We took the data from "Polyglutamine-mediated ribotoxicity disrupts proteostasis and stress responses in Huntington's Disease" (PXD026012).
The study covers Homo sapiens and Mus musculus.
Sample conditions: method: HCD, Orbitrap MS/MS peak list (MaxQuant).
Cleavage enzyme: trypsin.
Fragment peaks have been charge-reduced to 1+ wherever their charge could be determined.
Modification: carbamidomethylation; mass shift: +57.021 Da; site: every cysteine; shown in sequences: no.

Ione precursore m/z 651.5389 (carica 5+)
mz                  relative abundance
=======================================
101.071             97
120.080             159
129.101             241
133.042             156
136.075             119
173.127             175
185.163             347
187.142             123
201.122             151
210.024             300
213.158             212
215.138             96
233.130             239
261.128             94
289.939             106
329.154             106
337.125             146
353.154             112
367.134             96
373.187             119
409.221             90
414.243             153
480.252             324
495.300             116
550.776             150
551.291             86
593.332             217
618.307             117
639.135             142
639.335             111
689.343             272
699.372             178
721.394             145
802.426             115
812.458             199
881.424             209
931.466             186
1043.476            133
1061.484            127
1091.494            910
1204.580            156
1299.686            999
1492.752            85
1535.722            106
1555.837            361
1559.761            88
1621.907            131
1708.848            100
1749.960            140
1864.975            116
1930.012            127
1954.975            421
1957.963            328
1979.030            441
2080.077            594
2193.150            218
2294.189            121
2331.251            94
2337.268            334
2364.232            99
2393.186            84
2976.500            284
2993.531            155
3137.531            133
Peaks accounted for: 2080.077 y19, 1979.030 y18, 2976.500 y28-17, 233.130 a2, 2193.150 y20, 2993.531 y28, 414.243 y4, 1749.960 y16, 1043.476 b10-18, 1621.907 y14, 1061.484 b10, 2294.189 y21, 1864.975 y17, 639.335 y11-17^2, 101.071 Q immonium, 261.128 b2
Best hit: M[Oxidation]IQDGKGDVTITNDGATILKQM[Oxidation]QVLHPAAR (probable)
Mods: oxidation on M1 and oxidation on M22 | Error: -0.4 ppm | Measured neutral mass: 3252.658 Da | Residues the ladder does not order: M1-I2, Q3-V9, G15-A16, T17-H26, P27-R30